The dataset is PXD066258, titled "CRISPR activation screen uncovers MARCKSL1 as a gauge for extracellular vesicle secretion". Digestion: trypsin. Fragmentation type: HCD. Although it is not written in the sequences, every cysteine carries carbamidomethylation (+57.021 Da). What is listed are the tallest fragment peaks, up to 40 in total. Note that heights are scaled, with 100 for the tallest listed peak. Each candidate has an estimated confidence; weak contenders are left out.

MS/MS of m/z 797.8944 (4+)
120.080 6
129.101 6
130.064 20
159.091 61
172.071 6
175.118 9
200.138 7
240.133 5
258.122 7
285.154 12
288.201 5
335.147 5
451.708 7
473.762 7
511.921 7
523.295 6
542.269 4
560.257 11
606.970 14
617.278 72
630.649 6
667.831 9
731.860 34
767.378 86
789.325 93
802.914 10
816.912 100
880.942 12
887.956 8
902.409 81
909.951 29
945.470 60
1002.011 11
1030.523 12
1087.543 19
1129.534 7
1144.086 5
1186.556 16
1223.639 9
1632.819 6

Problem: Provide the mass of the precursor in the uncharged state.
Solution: 3187.548 Da, found by subtracting 1.00728 from the m/z and multiplying the difference by 4.

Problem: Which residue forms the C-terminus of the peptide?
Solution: R, that is, arginine.

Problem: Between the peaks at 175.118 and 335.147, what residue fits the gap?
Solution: The two peaks differ by 160.029; this matches cysteine (C) with carbamidomethylation, residue mass 160.031.

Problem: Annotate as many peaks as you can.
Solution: [(159.09, "imm(W)"), (172.07, "internal GN"), (175.12, "y1"), (258.12, "internal WA"), (285.15, "internal LGN"), (335.15, "y2"), (451.71, "y8++"), (473.76, "b8++"), (511.92, "b13+++"), (523.30, "b9++"), (560.26, "y4"), (606.97, "b15+++"), (617.28, "y5"), (630.65, "b16+++"), (667.83, "b11++"), (731.86, "b12++"), (767.38, "b13++"), (789.33, "y7"), (816.91, "b14++"), (902.41, "y8"), (909.95, "b15++"), (945.47, "b16++"), (1002.01, "b17++"), (1030.52, "b18++"), (1087.54, "b19++"), (1129.53, "y10"), (1144.09, "b20++"), (1186.56, "y11"), (1632.82, "b14")]

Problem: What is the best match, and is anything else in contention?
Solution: LLRSPHQNVCEQAVWALGNIIGDGPQCR [99%]

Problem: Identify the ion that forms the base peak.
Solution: The annotation at m/z 816.912 is b14++, which stands for the first 14 residues (LLRSPHQNVCEQAV), charge 2+.

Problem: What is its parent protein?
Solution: Importin subunit alpha-4 (KPNA3, O00505), residues 165 to 192.

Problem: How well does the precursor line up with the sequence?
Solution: -8.9 ppm, based on a calculated m/z of 797.9015.

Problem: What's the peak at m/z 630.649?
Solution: The ion observed at m/z 630.649 is b16+++. It represents the first 16 residues (LLRSPHQNVCEQAVWA), charge 3+.